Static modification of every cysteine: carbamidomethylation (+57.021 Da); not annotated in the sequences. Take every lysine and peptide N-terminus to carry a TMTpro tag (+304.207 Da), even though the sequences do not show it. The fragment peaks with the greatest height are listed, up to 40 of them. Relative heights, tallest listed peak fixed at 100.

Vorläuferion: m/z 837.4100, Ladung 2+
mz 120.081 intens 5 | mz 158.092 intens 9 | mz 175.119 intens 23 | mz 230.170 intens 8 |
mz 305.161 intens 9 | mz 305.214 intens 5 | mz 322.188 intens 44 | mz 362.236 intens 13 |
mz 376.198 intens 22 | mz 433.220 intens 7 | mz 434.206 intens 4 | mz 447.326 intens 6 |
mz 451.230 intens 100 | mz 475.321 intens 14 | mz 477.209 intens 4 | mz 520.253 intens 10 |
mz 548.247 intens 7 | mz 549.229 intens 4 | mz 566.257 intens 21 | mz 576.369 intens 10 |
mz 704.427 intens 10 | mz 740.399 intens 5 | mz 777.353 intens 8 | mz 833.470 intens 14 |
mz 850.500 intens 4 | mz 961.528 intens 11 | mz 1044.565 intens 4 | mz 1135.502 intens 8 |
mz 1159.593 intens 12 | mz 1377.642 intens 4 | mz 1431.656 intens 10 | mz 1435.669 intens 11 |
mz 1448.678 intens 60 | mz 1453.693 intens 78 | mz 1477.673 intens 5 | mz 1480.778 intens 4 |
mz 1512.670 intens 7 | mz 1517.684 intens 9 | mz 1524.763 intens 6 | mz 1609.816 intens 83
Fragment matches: 120.081 (imm. F), 158.092 (y1-NH3), 175.119 (y1), 305.161 (y2-NH3), 305.214 (whole tag), 322.188 (y2), 362.236 (b1), 433.220 (y3-H2O), 434.206 (y3-NH3), 447.326 (a2), 451.230 (y3), 475.321 (b2), 548.247 (y4-H2O), 549.229 (y4-NH3), 566.257 (y4), 576.369 (b3), 704.427 (b4), 777.353 (y6-CH4SO), 833.470 (b5), 961.528 (b6), 1044.565 (b7-CH4SO), 1135.502 (y9-CH4SO), 1159.593 (b8-CH4SO)
Peptide: GITQEQM[+15.9949]N[+0.9840]EFR (confident)
Mods: oxidation on M7 and deamidation on N8
Monoisotopic mass: 1672.8051 Da
Share of listed intensity explained: 51%
Cleavages seen: 10 of 10
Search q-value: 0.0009
Protein match: Alpha-actinin-2 (ACTN2, P35609)
Residues: 749-759
Protein's organism: Homo sapiens
Measured neutral mass: 1672.805 Da

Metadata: Taxonomy: Homo sapiens. Digestion was done with trypsin. Note that the instrument was Q Exactive HF-X. Multiply charged fragments may be listed at their singly charged m/z, since the data were charge-deconvoluted.